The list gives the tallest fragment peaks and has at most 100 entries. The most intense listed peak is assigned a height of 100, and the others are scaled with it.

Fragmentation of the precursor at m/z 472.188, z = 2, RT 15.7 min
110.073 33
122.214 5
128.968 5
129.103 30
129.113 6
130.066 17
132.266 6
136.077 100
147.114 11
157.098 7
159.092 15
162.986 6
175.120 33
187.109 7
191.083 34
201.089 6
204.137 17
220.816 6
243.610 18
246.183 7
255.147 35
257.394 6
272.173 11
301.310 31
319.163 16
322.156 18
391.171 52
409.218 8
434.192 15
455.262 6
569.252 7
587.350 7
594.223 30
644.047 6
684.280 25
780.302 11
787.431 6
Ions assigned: y1 = 147.114; y2 = 204.137; y3 = 319.163; y4 = 434.192; y5 = 594.223; y6 = 780.302; y1-H2O = 129.103; y2-NH3 = 187.109; a2 = 322.156; immonium Y = 136.077; immonium W = 159.092
Proposed peptides:
- YWC(+57.02)N(+0.98)DGK	0.99
Modified residues: carbamidomethylation on C3 and deamidation on N4; Molecular formula: C41H54N10O14S; Calculated monoisotopic mass: 942.3542 Da; Matched intensity: 41%; Bonds covered: 6 of 6; Neutral mass: 942.361 Da; Order not fixed by the main ion series: none

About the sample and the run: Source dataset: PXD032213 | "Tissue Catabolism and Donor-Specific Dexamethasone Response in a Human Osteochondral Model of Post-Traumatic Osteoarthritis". Sample: Homo sapiens. Conditions of this sample: material: explant culture medium; clinical group: normal (Collins grade 0-1); treatment: mechanical injury + TNF-alpha/IL-6/sIL-6R; dose: 60% strain impact; 25 ng/mL TNF-alpha + 50 ng/mL IL-6 + 250 ng/mL sIL-6R; time: pooled medium days 3-21; medium: low-glucose phenol red-free DMEM. The enzyme used for digestion was trypsin. Spectra from Q Exactive HF-X, fragmentation method HCD.